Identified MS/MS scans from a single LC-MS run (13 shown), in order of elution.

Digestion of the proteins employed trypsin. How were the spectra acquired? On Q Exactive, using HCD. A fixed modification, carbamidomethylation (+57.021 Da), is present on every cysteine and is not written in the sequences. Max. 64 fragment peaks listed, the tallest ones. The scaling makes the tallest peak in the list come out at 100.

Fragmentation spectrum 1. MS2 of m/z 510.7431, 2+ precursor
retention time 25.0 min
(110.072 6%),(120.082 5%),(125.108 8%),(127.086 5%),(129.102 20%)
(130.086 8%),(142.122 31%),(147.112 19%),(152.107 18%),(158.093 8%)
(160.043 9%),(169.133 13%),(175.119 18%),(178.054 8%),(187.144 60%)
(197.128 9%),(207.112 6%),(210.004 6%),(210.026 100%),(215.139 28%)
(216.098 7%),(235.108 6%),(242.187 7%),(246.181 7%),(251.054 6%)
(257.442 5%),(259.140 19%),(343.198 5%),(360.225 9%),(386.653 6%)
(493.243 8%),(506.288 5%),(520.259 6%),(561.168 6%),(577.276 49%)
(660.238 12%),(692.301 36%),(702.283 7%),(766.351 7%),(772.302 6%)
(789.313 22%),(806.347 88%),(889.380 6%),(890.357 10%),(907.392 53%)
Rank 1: LTNDGCNVK [firm]
Fragment matches:
y1-H2O	129.102
y1-NH3	130.086
y1	147.112
a2	187.144
b2-H2O	197.128
b2	215.139
int. TN	216.098
y2	246.181
y3-NH3	343.198
y3	360.225
y4	520.259
y5	577.276
y6	692.301
y7-NH3	789.313
y7	806.347
y8-H2O	889.380
y8-NH3	890.357
y8	907.392

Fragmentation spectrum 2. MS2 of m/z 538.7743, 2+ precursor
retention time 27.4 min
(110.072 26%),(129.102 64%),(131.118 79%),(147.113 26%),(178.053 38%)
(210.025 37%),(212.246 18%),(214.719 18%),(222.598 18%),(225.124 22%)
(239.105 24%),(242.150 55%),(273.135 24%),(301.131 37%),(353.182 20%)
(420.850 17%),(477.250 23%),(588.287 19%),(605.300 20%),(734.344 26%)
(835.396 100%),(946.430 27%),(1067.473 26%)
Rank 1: LQTEQAQMK [firm]
Fragment matches:
y1-H2O	129.102
y1	147.113
b2-NH3	225.124
b2	242.150
y4	477.250
y5-NH3	588.287
y5	605.300
y6	734.344
y7	835.396
y8-NH3	946.430

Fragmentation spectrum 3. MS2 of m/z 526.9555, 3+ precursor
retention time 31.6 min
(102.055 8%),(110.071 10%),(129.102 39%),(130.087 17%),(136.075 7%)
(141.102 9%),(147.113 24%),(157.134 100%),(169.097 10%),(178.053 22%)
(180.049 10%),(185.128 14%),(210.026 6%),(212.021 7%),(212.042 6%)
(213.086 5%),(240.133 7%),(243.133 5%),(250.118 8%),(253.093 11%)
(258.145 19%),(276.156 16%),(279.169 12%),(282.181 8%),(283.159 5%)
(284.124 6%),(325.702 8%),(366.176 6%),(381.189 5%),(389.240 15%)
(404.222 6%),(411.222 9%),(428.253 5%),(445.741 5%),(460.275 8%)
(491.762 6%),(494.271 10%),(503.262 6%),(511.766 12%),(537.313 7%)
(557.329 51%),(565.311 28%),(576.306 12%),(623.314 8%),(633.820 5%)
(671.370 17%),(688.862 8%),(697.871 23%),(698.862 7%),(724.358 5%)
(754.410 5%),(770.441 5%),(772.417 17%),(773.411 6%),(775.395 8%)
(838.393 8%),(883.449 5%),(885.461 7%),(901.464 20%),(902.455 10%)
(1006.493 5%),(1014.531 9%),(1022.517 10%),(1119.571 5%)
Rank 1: AIKDHLETNPALEK [firm]
Fragment matches:
imm(E)	102.055
imm(H)	110.071
y1-H2O	129.102
y1-NH3	130.087
int. PA-CO	141.102
y1	147.113
a2	157.134
int. PA	169.097
b2	185.128
int. LE	243.133
int. DH	253.093
y2-H2O	258.145
y2	276.156
y5²⁺	279.169
int. PAL	282.181
b5²⁺	283.159
int. DHL	366.176
int. KDH	381.189
y3	389.240
b7²⁺	404.222
b4-NH3	411.222
b4	428.253
b8-H2O²⁺	445.741
y4	460.275
int. IKDH	494.271
b9²⁺	511.766
a5	537.313
y5	557.329
b5	565.311
y10²⁺	576.306
y11²⁺	633.820
y6	671.370
y12-H2O²⁺	688.862
y12²⁺	697.871
y13²⁺	754.410
y7	772.417
y8-H2O	883.449
y8	901.464
b9	1022.517
b10	1119.571

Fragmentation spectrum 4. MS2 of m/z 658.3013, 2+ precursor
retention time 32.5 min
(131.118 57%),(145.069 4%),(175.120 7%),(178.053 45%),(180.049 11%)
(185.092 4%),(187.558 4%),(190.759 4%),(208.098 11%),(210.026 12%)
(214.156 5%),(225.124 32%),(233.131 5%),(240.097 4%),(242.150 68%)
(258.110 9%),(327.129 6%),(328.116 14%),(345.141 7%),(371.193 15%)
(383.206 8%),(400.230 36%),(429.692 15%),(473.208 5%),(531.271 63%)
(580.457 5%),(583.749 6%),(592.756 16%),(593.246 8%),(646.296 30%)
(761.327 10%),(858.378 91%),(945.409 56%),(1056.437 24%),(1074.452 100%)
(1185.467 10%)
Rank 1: LQESPDDMPAGR [firm]
Fragment matches:
y1	175.120
int. SP	185.092
a2	214.156
b2-NH3	225.124
int. QE-H2O	240.097
b2	242.150
int. QE	258.110
int. QES-H2O	327.129
int. PDD	328.116
int. QES	345.141
b3	371.193
y4-NH3	383.206
y4	400.230
y8²⁺	429.692
y9²⁺	473.208
y5	531.271
y11-H2O²⁺	592.756
y11-NH3²⁺	593.246
y6	646.296
y7	761.327
y8	858.378
y9	945.409
y10-H2O	1056.437
y10	1074.452

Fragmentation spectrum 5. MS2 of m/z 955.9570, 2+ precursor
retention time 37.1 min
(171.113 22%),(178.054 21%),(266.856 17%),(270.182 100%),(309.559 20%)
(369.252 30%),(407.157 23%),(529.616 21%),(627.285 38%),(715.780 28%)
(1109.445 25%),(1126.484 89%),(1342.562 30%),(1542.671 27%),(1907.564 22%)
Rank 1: GLVVLSSEPGETDHNNDK [good]
Fragment matches:
b2	171.113
b3	270.182
b4	369.252
y5	627.285
y10-NH3	1109.445
y10	1126.484
y12	1342.562
y14	1542.671

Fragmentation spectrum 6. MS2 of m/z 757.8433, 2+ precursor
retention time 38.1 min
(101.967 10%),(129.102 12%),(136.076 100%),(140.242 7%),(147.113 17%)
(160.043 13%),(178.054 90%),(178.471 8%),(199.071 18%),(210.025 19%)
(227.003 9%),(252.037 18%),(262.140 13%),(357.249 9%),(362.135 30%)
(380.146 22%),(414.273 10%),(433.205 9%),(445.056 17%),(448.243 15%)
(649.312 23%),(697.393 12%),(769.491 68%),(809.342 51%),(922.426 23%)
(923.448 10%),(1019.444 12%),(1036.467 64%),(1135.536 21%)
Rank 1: ESYVNLCSNSVDK [firm]
Fragment matches:
y1-H2O	129.102
imm(Y)	136.076
y1	147.113
b2-H2O	199.071
y2	262.140
b3-H2O	362.135
b3	380.146
y4	448.243
y6	649.312
y7	809.342
y8	922.426
y9-NH3	1019.444
y9	1036.467
y10	1135.536

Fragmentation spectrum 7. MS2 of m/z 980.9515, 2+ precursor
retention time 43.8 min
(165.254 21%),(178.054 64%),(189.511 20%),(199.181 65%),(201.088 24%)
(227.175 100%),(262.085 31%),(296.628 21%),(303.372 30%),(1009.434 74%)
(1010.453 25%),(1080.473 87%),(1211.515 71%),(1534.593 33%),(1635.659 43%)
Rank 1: LLVTCYMASENSSQETK [good]
Fragment matches:
a2	199.181
b2	227.175
int. TC	262.085
y9	1009.434
y10	1080.473
y11	1211.515
y13	1534.593
y14	1635.659

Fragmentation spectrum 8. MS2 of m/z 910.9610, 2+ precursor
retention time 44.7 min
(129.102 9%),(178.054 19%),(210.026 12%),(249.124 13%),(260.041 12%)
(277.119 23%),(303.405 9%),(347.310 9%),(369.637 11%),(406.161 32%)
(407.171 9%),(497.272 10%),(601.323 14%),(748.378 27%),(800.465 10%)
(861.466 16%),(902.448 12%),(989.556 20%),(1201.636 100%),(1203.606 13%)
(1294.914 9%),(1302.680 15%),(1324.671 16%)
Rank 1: FEELTPDKLGSCGLVR [good]
Fragment matches:
a2	249.124
b2	277.119
b3	406.161
y11²⁺	601.323
y7	748.378
y8	861.466
p-NH3²⁺	902.448
y9	989.556
y11	1201.636
y12	1302.680

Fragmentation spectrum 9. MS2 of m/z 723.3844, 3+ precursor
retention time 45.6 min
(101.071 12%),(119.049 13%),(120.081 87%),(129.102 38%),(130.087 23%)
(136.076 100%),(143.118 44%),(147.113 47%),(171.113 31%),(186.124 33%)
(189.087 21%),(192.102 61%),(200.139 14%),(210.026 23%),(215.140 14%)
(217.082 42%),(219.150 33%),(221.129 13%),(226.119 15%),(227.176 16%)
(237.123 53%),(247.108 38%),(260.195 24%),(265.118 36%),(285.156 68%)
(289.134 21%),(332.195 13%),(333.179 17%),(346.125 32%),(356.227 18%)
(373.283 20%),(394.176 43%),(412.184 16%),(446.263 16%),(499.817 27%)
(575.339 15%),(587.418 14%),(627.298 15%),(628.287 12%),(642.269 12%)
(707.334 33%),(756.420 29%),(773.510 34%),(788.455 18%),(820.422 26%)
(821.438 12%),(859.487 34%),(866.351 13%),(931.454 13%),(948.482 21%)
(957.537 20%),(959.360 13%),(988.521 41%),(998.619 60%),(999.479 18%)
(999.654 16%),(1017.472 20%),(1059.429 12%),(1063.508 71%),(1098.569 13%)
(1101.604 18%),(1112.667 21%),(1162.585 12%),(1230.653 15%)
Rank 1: YTFVEQCKNPQSVTILIK [firm]
Fragment matches:
imm(Q)	101.071
imm(F)	120.081
y1-H2O	129.102
y1-NH3	130.087
imm(Y)	136.076
y1	147.113
a2	237.123
b2-H2O	247.108
y2	260.195
b2	265.118
y3	373.283
b3-H2O	394.176
b3	412.184
y9²⁺	499.817
y5	587.418
y13-NH3²⁺	756.420
y7	773.510
y9	998.619
y10	1112.667
Probably mixed in: GLNVDQLNM[+15.9949]LGEK/2 at m/z 723.87, with b2 171.113, b3 285.156, y3 333.179, y4 446.263, y6 707.334, y7 820.422, y8 948.482, y9 1063.508

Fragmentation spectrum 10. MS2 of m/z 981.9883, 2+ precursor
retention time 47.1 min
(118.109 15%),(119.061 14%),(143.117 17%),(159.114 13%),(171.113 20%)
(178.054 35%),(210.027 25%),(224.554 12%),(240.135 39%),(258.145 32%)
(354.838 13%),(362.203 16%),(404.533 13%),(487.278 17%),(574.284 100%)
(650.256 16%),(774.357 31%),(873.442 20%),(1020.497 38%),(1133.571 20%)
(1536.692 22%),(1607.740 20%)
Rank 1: VASVAGDETIFVAEPDNTK [good]
Fragment matches:
a2	143.117
b2	171.113
b3-H2O	240.135
b3	258.145
y3	362.203
y5	574.284
y7	774.357
y8	873.442
y9	1020.497
y10	1133.571

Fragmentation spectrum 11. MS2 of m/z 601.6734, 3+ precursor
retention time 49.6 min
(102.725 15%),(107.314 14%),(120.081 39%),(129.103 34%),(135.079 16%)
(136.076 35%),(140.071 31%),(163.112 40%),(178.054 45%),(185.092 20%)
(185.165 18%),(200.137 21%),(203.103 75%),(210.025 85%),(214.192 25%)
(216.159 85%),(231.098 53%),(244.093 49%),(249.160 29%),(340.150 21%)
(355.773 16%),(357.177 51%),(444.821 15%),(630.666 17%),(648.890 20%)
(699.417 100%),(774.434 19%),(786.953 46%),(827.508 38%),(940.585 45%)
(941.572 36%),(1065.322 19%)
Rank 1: TEYLENIIKPSLINR [good]
Fragment matches:
imm(Y)	136.076
a2	203.103
b2	231.098
int. LEN	357.177
y11²⁺	648.890
y6	699.417
y13²⁺	786.953
y7	827.508
y8	940.585

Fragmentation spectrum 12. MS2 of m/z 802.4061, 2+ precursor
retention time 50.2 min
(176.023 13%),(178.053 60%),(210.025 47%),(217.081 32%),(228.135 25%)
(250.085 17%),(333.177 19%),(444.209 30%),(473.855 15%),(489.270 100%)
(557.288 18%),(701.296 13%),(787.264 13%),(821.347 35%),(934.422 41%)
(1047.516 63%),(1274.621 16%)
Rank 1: SEINILLCGDPGTSK [firm]
Fragment matches:
b2	217.081
int. IN	228.135
b4	444.209
y5	489.270
b5	557.288
y8	821.347
y9	934.422
y10	1047.516
y12	1274.621

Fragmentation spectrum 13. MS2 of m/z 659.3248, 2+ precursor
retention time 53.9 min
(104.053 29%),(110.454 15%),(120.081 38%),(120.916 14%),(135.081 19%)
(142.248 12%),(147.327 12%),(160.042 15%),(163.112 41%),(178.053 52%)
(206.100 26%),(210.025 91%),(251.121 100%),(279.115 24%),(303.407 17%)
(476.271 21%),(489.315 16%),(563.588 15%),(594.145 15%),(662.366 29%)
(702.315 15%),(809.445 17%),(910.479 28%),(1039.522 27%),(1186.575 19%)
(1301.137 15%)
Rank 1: MFETFSVLTDK [firm]
Fragment matches:
imm(M)	104.053
imm(F)	120.081
a2	251.121
b2	279.115
y4	476.271
y6	662.366
y7	809.445
y8	910.479
y9	1039.522
y10	1186.575